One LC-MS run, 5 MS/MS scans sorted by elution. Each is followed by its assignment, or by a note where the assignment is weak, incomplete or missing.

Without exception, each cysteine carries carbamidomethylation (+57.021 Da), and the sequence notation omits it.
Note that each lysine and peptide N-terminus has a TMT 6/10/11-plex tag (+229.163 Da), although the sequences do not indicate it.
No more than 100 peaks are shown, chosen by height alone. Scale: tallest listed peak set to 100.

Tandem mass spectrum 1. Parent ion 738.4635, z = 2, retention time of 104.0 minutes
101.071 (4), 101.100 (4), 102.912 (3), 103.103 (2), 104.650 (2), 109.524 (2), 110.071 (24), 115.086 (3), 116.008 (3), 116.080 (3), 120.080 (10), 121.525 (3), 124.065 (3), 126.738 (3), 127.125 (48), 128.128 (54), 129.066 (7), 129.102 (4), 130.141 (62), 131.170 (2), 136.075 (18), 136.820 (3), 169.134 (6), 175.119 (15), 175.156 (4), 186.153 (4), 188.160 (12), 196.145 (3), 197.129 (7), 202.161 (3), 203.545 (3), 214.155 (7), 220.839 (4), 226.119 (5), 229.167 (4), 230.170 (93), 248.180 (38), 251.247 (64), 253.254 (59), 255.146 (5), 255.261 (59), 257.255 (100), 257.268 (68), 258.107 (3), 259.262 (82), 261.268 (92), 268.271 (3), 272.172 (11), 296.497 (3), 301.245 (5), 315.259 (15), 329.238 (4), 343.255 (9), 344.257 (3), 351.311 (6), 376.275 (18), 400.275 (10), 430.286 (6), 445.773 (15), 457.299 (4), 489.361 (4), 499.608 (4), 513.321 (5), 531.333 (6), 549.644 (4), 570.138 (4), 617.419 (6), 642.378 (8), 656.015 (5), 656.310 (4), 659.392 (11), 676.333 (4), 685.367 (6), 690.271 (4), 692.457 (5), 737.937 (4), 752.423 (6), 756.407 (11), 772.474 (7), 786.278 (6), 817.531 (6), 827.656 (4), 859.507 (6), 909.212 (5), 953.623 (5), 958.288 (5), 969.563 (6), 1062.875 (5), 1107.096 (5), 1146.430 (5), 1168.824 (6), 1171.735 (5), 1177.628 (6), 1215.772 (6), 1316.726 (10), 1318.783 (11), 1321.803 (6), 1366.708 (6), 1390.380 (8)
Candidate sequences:
  LSTQLSQLK 0.90
Modified residues: only the fixed ones | Bond coverage: 8 of 8
Annotated peaks: 230.170 = cleaved tag, 130.141 = reporter, 128.128 = reporter, 127.125 = reporter, 376.275 = y1, 315.259 = a1, 659.392 = b4, 343.255 = b1, 772.474 = b5, 617.419 = y3, 969.563 = b7-H2O, 430.286 = b2, 817.531 = y5, 531.333 = b3, 859.507 = b6, 513.321 = b3-H2O, 489.361 = y2, 101.071 = immonium Q, 344.257 = b1 iso1

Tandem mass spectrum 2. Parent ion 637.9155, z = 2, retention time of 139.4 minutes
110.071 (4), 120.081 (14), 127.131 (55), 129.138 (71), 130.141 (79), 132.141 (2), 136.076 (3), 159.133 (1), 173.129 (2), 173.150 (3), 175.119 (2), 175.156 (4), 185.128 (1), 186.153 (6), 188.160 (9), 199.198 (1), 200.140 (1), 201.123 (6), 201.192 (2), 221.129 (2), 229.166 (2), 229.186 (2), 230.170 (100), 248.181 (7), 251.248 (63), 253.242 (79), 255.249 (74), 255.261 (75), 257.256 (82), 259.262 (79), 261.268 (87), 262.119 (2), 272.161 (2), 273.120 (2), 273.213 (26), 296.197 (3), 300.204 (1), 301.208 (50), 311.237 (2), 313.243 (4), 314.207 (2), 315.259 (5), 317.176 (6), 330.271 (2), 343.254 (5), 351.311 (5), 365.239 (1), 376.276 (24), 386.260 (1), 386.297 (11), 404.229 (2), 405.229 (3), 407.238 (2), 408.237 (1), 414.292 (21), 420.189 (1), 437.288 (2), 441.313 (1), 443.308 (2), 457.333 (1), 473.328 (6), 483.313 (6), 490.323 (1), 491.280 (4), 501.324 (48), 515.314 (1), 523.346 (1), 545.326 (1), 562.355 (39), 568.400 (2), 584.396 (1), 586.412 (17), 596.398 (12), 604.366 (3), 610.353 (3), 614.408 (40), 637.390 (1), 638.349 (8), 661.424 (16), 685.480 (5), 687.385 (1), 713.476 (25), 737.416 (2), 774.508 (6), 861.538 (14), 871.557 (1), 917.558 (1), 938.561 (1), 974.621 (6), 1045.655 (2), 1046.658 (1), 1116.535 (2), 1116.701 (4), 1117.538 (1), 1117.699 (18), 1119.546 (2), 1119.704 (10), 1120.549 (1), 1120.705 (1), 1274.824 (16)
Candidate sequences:
  AISLVWK 0.99
Modified residues: only the fixed ones | Bond coverage: 6 of 6
Annotated peaks: 230.170 = cleaved tag, 130.141 = reporter, 129.138 = reporter, 127.131 = reporter, 301.208 = b1, 501.324 = b3, 614.408 = b4, 562.355 = y2, 273.213 = a1, 713.476 = b5, 376.276 = y1, 414.292 = b2, 586.412 = a4, 661.424 = y3, 1274.824 = parent, 861.538 = y5, 596.398 = b4-H2O, 386.297 = a2, 483.313 = b3-H2O, 473.328 = a3, 774.508 = y4, 974.621 = y6, 685.480 = a5, 296.197 = internal ISL-H2O, 314.207 = internal ISL, 545.326 = y2-NH3

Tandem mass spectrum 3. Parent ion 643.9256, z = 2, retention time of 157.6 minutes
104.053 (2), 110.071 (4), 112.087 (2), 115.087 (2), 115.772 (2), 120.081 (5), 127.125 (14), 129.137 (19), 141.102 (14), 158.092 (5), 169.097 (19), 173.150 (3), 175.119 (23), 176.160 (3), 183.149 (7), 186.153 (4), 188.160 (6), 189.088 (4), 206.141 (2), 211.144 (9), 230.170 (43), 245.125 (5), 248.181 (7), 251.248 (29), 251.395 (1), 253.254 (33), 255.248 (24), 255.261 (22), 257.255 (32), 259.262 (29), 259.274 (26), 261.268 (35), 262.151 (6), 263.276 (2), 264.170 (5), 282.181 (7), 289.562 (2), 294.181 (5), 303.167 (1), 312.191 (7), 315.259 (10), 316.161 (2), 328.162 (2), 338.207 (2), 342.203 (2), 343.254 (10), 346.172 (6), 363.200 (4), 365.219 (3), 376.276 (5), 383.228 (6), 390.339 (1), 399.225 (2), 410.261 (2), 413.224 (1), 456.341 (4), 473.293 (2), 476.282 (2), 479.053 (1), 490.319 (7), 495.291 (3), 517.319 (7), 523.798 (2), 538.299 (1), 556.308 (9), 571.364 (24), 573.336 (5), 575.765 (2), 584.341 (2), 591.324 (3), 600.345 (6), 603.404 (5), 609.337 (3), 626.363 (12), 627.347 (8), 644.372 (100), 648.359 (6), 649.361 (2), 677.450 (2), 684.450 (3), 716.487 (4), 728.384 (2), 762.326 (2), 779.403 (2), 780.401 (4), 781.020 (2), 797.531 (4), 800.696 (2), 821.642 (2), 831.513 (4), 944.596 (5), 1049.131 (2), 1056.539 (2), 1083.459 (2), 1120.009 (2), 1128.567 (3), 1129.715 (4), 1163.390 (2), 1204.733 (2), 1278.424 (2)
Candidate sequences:
  ILDLLNK 0.80
Annotated peaks: 230.170 = cleaved tag, 571.364 = b3, 129.137 = reporter, 127.125 = reporter, 343.254 = b1, 315.259 = a1, 490.319 = y2, 376.276 = y1, 944.596 = y6, 603.404 = y3, 716.487 = y4, 797.531 = b5, 456.341 = b2, 831.513 = y5, 684.450 = b4, 473.293 = y2-NH3

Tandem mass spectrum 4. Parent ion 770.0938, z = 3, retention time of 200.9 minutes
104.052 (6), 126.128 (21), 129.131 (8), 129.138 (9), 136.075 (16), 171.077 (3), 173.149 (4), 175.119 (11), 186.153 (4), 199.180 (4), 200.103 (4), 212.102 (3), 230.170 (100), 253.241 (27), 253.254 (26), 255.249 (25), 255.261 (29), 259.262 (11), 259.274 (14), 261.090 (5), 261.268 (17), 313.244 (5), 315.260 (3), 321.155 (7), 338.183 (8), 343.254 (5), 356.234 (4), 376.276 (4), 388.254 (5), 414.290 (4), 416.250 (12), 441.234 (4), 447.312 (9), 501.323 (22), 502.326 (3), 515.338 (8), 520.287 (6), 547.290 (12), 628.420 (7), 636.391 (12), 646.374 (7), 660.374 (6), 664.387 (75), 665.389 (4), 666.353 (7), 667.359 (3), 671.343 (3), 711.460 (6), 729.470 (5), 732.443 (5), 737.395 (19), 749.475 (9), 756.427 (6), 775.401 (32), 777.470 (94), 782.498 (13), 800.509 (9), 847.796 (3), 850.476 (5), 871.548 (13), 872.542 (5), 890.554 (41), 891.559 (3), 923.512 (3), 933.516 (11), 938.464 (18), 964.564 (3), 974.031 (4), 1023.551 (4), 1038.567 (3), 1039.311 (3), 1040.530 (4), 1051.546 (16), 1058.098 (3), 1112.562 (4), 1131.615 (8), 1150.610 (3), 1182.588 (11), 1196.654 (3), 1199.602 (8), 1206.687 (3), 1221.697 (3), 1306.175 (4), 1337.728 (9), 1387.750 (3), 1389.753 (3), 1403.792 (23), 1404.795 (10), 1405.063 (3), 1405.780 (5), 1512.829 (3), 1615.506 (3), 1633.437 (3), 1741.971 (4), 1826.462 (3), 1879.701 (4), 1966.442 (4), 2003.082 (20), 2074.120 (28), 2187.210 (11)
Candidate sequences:
  TAILTAAMEMLGGSGEVAK 0.90
Modified residues: only the fixed ones | Bond coverage: 10 of 18 | Organism: Mytilus galloprovincialis
Annotated peaks: 230.170 = cleaved tag, 126.128 = reporter, 782.498 = b6-H2O, 871.548 = b7, 933.516 = y8, 129.138 = reporter, 447.312 = y2, 800.509 = b6, 129.131 = reporter, 1131.615 = b9, 515.338 = b3, 628.420 = b4, 711.460 = b5-H2O, 104.052 = immonium M, 732.443 = y5, 729.470 = b5, 376.276 = y1
Looks chimeric with: IASYLLIAGTSPTRPTLELIAQSLYR, charge 4, m/z 769.95; its peaks: 175.119 = y1, 338.183 = y2, 414.290 = b2, 501.323 = b3, 664.387 = b4, 666.353 = y5, 737.395 = y6, 777.470 = b5, 850.476 = y7, 890.554 = b6, 1403.792 = y12, 2003.082 = y18, 2074.120 = y19, 2187.210 = y20

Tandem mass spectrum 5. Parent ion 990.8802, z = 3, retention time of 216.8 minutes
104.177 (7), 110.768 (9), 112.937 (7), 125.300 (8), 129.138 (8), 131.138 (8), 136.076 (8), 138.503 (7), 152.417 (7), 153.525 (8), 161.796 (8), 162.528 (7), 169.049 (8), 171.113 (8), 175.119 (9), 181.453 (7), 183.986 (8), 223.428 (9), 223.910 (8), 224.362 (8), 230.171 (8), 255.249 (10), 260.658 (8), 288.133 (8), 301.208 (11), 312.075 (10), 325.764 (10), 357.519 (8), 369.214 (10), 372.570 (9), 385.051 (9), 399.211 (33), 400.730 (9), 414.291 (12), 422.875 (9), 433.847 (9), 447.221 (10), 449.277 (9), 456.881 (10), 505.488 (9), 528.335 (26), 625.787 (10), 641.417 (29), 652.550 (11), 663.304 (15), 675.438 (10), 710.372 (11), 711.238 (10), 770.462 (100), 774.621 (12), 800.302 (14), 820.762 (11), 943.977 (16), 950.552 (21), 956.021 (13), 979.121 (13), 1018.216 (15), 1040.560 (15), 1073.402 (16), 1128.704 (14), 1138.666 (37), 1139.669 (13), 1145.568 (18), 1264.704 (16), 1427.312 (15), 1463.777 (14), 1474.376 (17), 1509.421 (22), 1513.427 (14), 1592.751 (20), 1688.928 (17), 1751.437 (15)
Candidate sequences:
  AINIEPTLGIYANLIQLIYNDHSR 0.90
Modified residues: only the fixed ones | Bond coverage: 9 of 23 | Organism: Mytilus galloprovincialis
Annotated peaks: 770.462 = b5, 1138.666 = b9, 399.211 = y3, 641.417 = b4, 528.335 = b3, 950.552 = b7-H2O, 1145.568 = y9, 1139.669 = b9 iso1, 414.291 = b2, 301.208 = b1, 369.214 = internal PTLG, 175.119 = y1, 230.171 = cleaved tag, 131.138 = reporter, 136.076 = immonium Y, 129.138 = reporter

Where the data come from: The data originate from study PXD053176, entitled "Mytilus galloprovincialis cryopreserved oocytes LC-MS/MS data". Biological source: Mytilus galloprovincialis. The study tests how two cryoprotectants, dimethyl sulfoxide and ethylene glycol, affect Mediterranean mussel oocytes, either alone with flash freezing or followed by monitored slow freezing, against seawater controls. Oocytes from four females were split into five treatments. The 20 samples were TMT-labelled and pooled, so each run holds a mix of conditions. Digestion enzyme: trypsin. MS/MS acquired on LTQ Orbitrap Elite.